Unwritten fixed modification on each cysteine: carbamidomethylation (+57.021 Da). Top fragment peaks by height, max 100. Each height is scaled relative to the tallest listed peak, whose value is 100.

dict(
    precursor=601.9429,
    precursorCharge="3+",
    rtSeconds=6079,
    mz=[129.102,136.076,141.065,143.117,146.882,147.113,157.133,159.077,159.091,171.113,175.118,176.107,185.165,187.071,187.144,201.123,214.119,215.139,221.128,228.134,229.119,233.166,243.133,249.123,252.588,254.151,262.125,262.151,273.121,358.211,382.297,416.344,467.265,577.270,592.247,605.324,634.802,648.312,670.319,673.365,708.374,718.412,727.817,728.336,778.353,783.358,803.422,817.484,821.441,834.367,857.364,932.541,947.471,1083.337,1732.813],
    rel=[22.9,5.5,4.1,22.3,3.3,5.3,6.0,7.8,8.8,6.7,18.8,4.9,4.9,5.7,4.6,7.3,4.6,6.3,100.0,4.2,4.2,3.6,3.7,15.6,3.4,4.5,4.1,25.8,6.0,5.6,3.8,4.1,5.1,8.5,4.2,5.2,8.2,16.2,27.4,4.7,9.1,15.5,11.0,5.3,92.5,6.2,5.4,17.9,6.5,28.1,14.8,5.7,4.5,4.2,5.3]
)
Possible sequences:
* TFTDAAEVIGEAWESR with a sodium ion in place of a proton (+21.982 Da); the site is not settled (90%)
Organism: Escherichia coli; Precursor neutral mass: 1802.807 Da
Fragment assignments:
- 175.12: y(1)
- 262.15: y(2)
- 577.27: y(4)
- 648.31: y(5)
- 834.37: y(7)
- 947.47: y(8)
- 634.80: y(11)^2
- 670.32: y(12)^2
- 727.82: y(13)^2
- 778.35: y(14)^2
- 249.12: b(2)
- 857.36: b(8)
- 221.13: a(2)
- 143.12: internal IG-CO
- 159.08: internal DA-CO
- 171.11: internal IG
- 187.07: internal DA
- 159.09: imm(W)

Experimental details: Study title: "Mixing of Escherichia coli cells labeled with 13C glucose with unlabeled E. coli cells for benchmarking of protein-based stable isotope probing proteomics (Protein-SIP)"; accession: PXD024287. This one is from Escherichia coli. Experimental condition: strain: K-12; material: cell pellet; medium: M9 minimal medium with glucose. Cleaved with trypsin. How were the spectra acquired? On Q Exactive Plus, using HCD.